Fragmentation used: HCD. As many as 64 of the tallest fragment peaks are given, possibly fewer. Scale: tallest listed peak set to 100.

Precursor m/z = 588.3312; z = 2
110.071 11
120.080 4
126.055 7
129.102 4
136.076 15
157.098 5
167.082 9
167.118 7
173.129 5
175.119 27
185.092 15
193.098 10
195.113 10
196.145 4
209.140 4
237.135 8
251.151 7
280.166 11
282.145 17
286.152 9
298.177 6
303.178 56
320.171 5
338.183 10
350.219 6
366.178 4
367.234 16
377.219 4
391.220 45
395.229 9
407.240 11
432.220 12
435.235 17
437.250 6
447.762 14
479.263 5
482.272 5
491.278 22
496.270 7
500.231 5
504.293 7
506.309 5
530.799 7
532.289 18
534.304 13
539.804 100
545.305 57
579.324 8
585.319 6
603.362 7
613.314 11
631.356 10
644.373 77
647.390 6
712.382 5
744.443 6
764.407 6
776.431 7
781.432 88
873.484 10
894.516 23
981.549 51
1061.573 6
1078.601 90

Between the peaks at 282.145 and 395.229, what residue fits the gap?
Taking the difference yields 113.084, in agreement with leucine or isoleucine (L/I), residue mass 113.084.

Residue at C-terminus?
It is arginine (R).

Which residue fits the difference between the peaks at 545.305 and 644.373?
gap=99.068; residue=valine (V); residue mass=99.068

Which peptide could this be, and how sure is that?
PPSLHVLEQR
Certainty: high
Runners-up: none close

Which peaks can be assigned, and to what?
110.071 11 immonium H
120.080 4 unknown
126.055 7 unknown
129.102 4 unknown
136.076 15 unknown
157.098 5 int. PS-CO
167.082 9 int. PS-H2O
167.118 7 a2
173.129 5 unknown
175.119 27 y1
185.092 15 int. PS
193.098 10 unknown
195.113 10 b2
196.145 4 unknown
209.140 4 int. HV-CO
237.135 8 int. HV
251.151 7 int. LH
280.166 11 int. PSL-H2O
282.145 17 b3
286.152 9 y2-NH3
298.177 6 int. PSL
303.178 56 y2
320.171 5 int. SLH-H2O
338.183 10 int. SLH
350.219 6 int. LHV
366.178 4 unknown
367.234 16 a4
377.219 4 b4-H2O
391.220 45 y6²⁺
395.229 9 b4
407.240 11 unknown
432.220 12 y3
435.235 17 int. PSLH
437.250 6 b8²⁺
447.762 14 y7²⁺
479.263 5 int. HVLE
482.272 5 y8-H2O²⁺
491.278 22 y8²⁺
496.270 7 unknown
500.231 5 unknown
504.293 7 a5
506.309 5 unknown
530.799 7 y9-H2O²⁺
532.289 18 b5
534.304 13 int. PSLHV
539.804 100 y9²⁺
545.305 57 y4
579.324 8 precursor-H2O²⁺
585.319 6 unknown
603.362 7 a6
613.314 11 unknown
631.356 10 b6
644.373 77 y5
647.390 6 int. PSLHVL
712.382 5 unknown
744.443 6 b7
764.407 6 y6-NH3
776.431 7 unknown
781.432 88 y6
873.484 10 b8
894.516 23 y7
981.549 51 y8
1061.573 6 y9-NH3
1078.601 90 y9

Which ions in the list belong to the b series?
b2, b3, b4, b5, b6, b7 and b8.

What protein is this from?
Guanylate kinase (GUK1, Q16774), residues 124 to 133.

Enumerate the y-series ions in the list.
y1, y2, y3, y4, y5, y6, y7, y8 and y9.